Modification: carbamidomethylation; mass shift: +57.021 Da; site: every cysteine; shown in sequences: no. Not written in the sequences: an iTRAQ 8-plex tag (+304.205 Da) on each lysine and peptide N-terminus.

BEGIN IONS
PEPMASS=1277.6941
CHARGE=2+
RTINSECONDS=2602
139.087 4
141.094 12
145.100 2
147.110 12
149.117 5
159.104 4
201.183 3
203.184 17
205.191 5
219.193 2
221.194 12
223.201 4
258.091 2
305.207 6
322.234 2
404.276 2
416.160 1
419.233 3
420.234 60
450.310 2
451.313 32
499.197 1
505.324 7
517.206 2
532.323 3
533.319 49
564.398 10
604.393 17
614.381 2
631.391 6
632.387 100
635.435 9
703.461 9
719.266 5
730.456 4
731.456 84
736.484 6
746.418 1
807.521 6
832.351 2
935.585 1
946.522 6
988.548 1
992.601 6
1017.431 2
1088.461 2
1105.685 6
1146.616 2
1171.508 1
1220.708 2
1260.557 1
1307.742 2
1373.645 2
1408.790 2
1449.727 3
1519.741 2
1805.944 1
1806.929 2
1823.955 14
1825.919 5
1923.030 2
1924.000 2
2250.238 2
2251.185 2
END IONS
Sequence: DLVVPCSATSDLGQATAIK (very strong)
Modified residues: only the fixed ones; Elemental formula: C96[13C]14H188N28[15N]2O36S; Matched intensity: 75%; From protein: Putative vanin-like protein 1 (C7M84_010295, A0A3R7Q8P6); Protein positions: 128-146; Protein's organism: Penaeus vannamei; Measured neutral mass: 2553.374 Da; Order not shown by the fragments: P5-C6, S7-A8
Identified fragments: 258.091 [internal PC] | 416.160 [internal PCSA] | 420.234 [b1] | 451.313 [y1] | 505.324 [a2] | 517.206 [internal PCSAT] | 533.319 [b2] | 564.398 [y2] | 604.393 [a3] | 614.381 [b3-H2O] | 632.387 [b3] | 635.435 [y3] | 703.461 [a4] | 731.456 [b4] | 736.484 [y4] | 807.521 [y5] | 935.585 [y6] | 988.548 [b6] | 992.601 [y7] | 1105.685 [y8] | 1146.616 [b8] | 1220.708 [y9] | 1307.742 [y10] | 1408.790 [y11] | 1449.727 [b11] | 1805.944 [y15-H2O] | 1806.929 [y15-NH3] | 1823.955 [y15] | 1923.030 [y16]

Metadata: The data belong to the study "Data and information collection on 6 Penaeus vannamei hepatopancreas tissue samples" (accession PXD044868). Organism of origin: Penaeus vannamei. Shrimp (Penaeus vannamei) were injected with dsRNA against interferon regulatory factor (PvIRF) or control EGFP dsRNA, then infected with white spot syndrome virus 12 h later. Hepatopancreas was collected 12 h after infection, pooled into three subgroups per group, and profiled by iTRAQ quantitative proteomics. Conditions of this sample: material: hepatopancreas; treatment: white spot syndrome virus infection; time: 12 h post infection. The sample was digested using trypsin. Spectrometer: Q Exactive HF.